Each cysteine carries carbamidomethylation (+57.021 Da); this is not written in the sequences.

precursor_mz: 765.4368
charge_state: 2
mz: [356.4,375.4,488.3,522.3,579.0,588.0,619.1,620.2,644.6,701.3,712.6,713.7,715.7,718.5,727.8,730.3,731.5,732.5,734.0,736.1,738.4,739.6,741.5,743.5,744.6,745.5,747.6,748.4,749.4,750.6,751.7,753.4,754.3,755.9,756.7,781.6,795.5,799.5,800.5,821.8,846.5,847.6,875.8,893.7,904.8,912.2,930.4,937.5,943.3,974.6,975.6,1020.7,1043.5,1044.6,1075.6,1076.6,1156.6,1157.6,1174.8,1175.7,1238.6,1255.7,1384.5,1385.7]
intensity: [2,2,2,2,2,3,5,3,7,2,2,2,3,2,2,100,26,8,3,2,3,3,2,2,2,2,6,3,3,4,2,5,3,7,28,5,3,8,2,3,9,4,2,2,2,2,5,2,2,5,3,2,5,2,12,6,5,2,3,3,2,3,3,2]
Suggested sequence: EILVTKDPVFVNR
Assignment confidence: near certain
Close rivals: -
Mods: none
Monoisotopic mass: 1528.8613 Da
Precursor error: -1.5 ppm
Intensity explained: 36%
Bond coverage: 5 of 12
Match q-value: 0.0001
Order taken from the database: E1-L3, P8-R13
Fragment annotation:
  756.7 precursor-18^2
  731.5 y6
  1075.6 y9
  846.5 y7
  732.5 y6 iso1
  799.5 b7
  1076.6 y9 iso1
  974.6 y8
  781.6 b7-18
  1156.6 y10-18
  847.6 y7 iso1
  975.6 y8 iso1
  588.0 y10^2
  1174.8 y10
  1175.7 y10 iso1
  800.5 b7 iso1

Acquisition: Organism(s): Magallana gigas. Conditions of this sample: material: gill mitochondria; extract: phosphoprotein-enriched mitochondrial proteins. Proteins were cut into peptides with trypsin. Fragment tolerance: 0.5 m/z.